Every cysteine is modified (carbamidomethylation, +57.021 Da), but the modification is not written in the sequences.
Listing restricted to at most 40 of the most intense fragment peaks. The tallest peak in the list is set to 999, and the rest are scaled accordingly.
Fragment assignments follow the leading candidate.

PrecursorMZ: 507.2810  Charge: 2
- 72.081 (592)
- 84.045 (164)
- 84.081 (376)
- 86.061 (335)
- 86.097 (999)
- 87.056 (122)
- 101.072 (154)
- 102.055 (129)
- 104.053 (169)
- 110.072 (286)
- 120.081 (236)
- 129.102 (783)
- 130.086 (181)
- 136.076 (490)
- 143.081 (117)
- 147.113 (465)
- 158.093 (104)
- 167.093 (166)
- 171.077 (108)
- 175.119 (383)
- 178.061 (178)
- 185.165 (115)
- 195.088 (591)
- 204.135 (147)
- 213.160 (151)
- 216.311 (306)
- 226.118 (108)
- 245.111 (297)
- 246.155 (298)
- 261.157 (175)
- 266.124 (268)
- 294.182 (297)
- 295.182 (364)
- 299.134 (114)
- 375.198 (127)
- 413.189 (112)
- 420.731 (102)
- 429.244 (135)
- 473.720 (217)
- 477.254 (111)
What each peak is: 84.081 is Imm-K-NH3, 86.097 is Imm-L/I, 87.056 is Imm-N, 110.072 is Imm-H, 120.081 is Imm-F, 129.102 is y1-H2O, 130.086 is y1-NH3, 147.113 is y1, 167.093 is a2, 195.088 is b2, 261.157 is y2, 266.124 is b3, 375.198 is y3, 413.189 is b4
Shortlist:
1. GHAFIINNK | high, 99%
Formula: C46H72N14O12; Calculated mass: 1012.5454 Da; Matched intensity: 46%; Backbone bonds with an ion: 6 of 8; Precursor neutral mass: 1012.547 Da

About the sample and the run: Protein cleavage by trypsin. The spectra come from Q Exactive HF-X, and fragmentation was by HCD.